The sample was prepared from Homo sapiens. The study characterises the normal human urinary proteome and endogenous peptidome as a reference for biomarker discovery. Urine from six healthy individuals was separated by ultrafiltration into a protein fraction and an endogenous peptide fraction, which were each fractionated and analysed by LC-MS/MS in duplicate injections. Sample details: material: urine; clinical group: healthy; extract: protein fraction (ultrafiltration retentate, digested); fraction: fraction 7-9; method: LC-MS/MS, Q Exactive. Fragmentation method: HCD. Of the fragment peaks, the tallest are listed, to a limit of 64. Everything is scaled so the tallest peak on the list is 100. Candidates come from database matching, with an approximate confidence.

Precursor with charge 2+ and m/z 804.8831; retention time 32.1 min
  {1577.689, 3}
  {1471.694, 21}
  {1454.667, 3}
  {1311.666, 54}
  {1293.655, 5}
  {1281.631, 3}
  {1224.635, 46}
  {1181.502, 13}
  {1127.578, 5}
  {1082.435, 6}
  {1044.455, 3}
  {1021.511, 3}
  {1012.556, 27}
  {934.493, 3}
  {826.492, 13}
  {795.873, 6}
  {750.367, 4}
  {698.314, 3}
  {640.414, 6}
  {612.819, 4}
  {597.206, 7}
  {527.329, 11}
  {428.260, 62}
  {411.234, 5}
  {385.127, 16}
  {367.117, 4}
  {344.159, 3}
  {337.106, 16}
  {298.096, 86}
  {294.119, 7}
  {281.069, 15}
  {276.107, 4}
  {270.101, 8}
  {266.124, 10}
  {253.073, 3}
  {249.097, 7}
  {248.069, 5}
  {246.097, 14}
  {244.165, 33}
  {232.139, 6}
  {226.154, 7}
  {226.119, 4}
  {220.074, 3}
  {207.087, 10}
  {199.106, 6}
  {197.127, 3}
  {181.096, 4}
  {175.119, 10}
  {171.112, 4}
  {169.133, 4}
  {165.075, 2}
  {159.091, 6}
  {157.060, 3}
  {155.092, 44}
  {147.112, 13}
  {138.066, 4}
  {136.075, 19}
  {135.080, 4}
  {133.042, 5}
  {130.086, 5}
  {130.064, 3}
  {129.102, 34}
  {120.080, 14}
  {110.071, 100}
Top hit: HC[+57.0215]SPDGEWLVPVGR [99%]
PTMs: carbamidomethylation on C2; Precursor mass error: +0.1 ppm; Share of listed intensity explained: 64%; Bond coverage: 11 of 13; Taxon: Homo sapiens; Precursor neutral mass: 1607.752 Da; Stretches of unproven order: G6-E7, P11-V12
Peak annotations: 110.071 -> H immonium | 133.042 -> C(cam) immonium | 159.091 -> W immonium | 169.133 -> VP-CO internal | 175.119 -> y1 | 197.127 -> VP internal | 220.074 -> C[+57.0215]S-CO internal | 232.139 -> y2 | 248.069 -> C[+57.0215]S internal | 270.101 -> a2 | 298.096 -> b2 | 367.117 -> b3-H2O | 385.127 -> b3 | 411.234 -> y4-NH3 | 428.260 -> y4 | 527.329 -> y5 | 597.206 -> b5 | 612.819 -> y11++ | 640.414 -> y6 | 698.314 -> PDGEWL internal | 795.873 -> parent-H2O++ | 826.492 -> y7 | 1012.556 -> y9 | 1082.435 -> b9 | 1127.578 -> y10 | 1181.502 -> b10 | 1224.635 -> y11 | 1293.655 -> y12-H2O | 1311.666 -> y12 | 1454.667 -> y13-NH3 | 1471.694 -> y13